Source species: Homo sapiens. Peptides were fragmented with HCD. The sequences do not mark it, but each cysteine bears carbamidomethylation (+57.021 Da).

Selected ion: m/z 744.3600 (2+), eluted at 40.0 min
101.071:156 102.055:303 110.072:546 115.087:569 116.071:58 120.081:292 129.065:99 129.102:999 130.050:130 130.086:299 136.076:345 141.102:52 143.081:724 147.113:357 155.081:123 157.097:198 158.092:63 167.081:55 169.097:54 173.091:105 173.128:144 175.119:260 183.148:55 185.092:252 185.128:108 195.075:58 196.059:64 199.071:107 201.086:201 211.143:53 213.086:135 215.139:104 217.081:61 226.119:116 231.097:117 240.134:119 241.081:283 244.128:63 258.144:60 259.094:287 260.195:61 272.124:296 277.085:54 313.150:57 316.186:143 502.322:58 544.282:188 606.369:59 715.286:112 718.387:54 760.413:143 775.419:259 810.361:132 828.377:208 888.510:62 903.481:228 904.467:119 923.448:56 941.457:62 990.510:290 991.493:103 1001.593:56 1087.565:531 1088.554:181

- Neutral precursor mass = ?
  1486.705 Da, where the mass equals 2 times (m/z − 1.00728).

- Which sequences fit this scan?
  AAEEPSGAGSEELIK
Confidence: good

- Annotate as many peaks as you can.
  147.113,y1 +K
260.195,y2 +I
502.322,y4 +EL
718.387,y6 +SE
775.419,y7 +G
903.481,y9 +GA
990.510,y10 +S
1087.565,y11 +P
544.282,y11^2
143.081,b2 +AA
272.124,b3 +E
129.102,y1-H2O
130.086,y1-NH3
115.087,a2
244.128,a3
313.150,internal PSGA
102.055,immonium E

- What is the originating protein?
  Caveolae-associated protein 1 (CAVIN1, Q6NZI2), residues 31 to 45.

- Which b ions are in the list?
  b2 and b3.

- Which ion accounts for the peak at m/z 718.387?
  The peak at m/z 718.387 comes from y6, that is, the last 6 residues (SEELIK), charge 1+.